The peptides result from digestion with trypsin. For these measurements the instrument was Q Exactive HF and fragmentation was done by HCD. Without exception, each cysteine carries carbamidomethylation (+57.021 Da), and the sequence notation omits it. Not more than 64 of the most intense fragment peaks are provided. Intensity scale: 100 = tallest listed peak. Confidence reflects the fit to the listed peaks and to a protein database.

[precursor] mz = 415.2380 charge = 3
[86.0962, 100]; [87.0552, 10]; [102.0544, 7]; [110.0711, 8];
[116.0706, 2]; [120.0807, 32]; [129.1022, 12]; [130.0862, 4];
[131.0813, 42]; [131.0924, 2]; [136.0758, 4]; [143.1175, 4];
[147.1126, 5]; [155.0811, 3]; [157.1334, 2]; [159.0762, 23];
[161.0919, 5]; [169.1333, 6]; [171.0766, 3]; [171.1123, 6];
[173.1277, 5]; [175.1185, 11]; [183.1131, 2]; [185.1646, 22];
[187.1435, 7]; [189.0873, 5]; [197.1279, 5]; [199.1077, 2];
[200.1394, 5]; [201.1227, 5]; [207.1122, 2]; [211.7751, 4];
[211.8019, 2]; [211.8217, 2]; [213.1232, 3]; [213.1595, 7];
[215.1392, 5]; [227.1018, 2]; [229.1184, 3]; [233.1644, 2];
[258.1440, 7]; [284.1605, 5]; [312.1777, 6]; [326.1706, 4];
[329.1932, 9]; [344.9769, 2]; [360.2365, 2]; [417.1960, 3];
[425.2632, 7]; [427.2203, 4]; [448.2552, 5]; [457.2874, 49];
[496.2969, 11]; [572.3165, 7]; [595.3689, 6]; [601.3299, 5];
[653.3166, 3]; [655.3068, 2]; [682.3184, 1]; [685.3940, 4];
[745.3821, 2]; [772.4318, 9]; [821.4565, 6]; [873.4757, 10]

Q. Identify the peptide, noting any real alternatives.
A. SAVITSLDPGRK [0.99]

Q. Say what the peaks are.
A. 86.0962 imm. L/I, 129.1022 y1-H2O, 130.0862 y1-NH3, 131.0813 a2, 143.1175 int. AV-CO, 147.1126 y1, 155.0811 int. PG, 159.0762 b2, 161.0919 int. TS-CO, 171.0766 int. TS-H2O, 171.1123 int. AV, 173.1277 int. SL-CO, 183.1131 int. SL-H2O, 185.1646 int. VI-CO, 187.1435 int. IT-CO, 189.0873 int. TS, 197.1279 int. IT-H2O, 201.1227 int. SL, 213.1595 int. VI, 215.1392 int. IT, 229.1184 int. LD, 258.1440 b3, 326.1706 int. LDP, 360.2365 y3, 417.1960 int. TSLD, 457.2874 y4, 572.3165 y5, 685.3940 y6, 772.4318 y7, 873.4757 y8

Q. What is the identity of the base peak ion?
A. The peak at m/z 86.0962 is the ion imm. L/I, which here means the immonium ion of leucine or isoleucine.